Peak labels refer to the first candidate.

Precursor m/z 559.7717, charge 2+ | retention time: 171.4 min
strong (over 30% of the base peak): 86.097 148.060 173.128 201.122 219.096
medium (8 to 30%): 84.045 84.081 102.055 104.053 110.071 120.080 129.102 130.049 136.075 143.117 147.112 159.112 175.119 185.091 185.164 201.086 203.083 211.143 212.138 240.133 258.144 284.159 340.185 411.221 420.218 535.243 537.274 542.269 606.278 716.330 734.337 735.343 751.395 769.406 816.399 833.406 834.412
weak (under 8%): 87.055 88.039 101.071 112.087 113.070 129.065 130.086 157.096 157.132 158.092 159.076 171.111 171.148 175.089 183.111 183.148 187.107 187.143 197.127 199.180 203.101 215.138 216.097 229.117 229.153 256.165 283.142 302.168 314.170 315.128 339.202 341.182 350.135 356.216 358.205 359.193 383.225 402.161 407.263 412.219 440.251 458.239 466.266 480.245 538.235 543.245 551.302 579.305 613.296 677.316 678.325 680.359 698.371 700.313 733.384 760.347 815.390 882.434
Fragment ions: 84.045 E-H2O immonium, 86.097 L/I immonium, 102.055 E immonium, 104.053 M immonium, 130.049 y1-H2O, 143.117 int. LG-CO, 148.060 y1, 159.076 int. GT, 171.111 int. LG, 173.128 a2, 175.089 int. AM-CO, 183.111 b2-H2O, 183.148 int. PL-CO, 201.086 y2-H2O, 201.122 b2, 203.083 int. AM, 211.143 int. PL, 219.096 y2, 240.133 b3-H2O, 258.144 b3, 314.170 int. LEA, 340.185 int. PLE, 341.182 b4-H2O, 350.135 y3, 359.193 b4, 411.221 int. PLEA, 613.296 int. PLEAMA, 680.359 b7-H2O, 698.371 b7, 751.395 b8-H2O, 760.347 y7, 769.406 b8, 882.434 b9-H2O
Peptide call: SLGTPLEAMAE
Estimated confidence: 99%
Modifications: none; Chemical formula: C47H79N11O18S; Monoisotopic mass: 1117.5325 Da

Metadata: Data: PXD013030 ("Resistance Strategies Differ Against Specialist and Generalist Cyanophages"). Experimental condition: organism: Synechococcus; treatment: cyanophage infection. Enzyme: trypsin. Spectra were recorded on Q Exactive using HCD fragmentation.